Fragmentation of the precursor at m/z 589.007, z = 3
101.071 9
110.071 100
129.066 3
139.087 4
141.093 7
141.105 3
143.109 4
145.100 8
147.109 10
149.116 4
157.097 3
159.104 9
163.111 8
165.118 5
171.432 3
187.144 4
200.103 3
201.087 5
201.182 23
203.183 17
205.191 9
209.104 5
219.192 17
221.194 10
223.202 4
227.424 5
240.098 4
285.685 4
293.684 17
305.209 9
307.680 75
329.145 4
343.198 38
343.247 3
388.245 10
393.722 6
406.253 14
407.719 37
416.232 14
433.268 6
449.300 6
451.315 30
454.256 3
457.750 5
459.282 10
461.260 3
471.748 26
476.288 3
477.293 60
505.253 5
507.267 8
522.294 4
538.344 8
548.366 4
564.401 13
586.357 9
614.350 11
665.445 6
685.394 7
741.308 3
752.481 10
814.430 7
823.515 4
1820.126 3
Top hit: (itraq8)-TAHAEQASTLK(itraq8) (confidence 99%)
Mods: an iTRAQ 8-plex tag on the N-terminus and an iTRAQ 8-plex tag on K11
Calculated mass: 1763.9991 Da
Intensity explained: 66%
Backbone bonds with an ion: 10 of 10
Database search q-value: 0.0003
Observed mass: 1763.999 Da
Matched peaks:
101.071 9 imm Q
110.071 100 imm H
129.066 3 n/a
139.087 4 n/a
141.093 7 n/a
141.105 3 n/a
143.109 4 n/a
145.100 8 n/a
147.109 10 n/a
149.116 4 n/a
157.097 3 n/a
159.104 9 n/a
163.111 8 n/a
165.118 5 n/a
171.432 3 n/a
187.144 4 n/a
200.103 3 int(QA)
201.087 5 int(AE)
201.182 23 n/a
203.183 17 n/a
205.191 9 n/a
209.104 5 int(AH)
219.192 17 n/a
221.194 10 n/a
223.202 4 n/a
227.424 5 n/a
240.098 4 n/a
285.685 4 n/a
293.684 17 n/a
305.209 9 tag ion
307.680 75 b3++
329.145 4 int(AEQ)
343.198 38 b4++
343.247 3 n/a
388.245 10 n/a
393.722 6 n/a
406.253 14 b1
407.719 37 b5++
416.232 14 n/a
433.268 6 n/a
449.300 6 a2
451.315 30 y1
454.256 3 n/a
457.750 5 n/a
459.282 10 b2-H2O
461.260 3 n/a
471.748 26 b6++
476.288 3 y6++
477.293 60 b2
505.253 5 n/a
507.267 8 b7++
522.294 4 n/a
538.344 8 n/a
548.366 4 n/a
564.401 13 y2
586.357 9 a3
614.350 11 b3
665.445 6 y3
685.394 7 b4
741.308 3 n/a
752.481 10 y4
814.430 7 b5
823.515 4 y5
1820.126 3 n/a

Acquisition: The specimen is from Capra hircus. The sample: strain: Anhui white goat; material: ovary; itraq mix: prepubertal and pubertal ovaries. The peptides result from digestion with trypsin. Measurements were performed with Q Exactive HF as the instrument.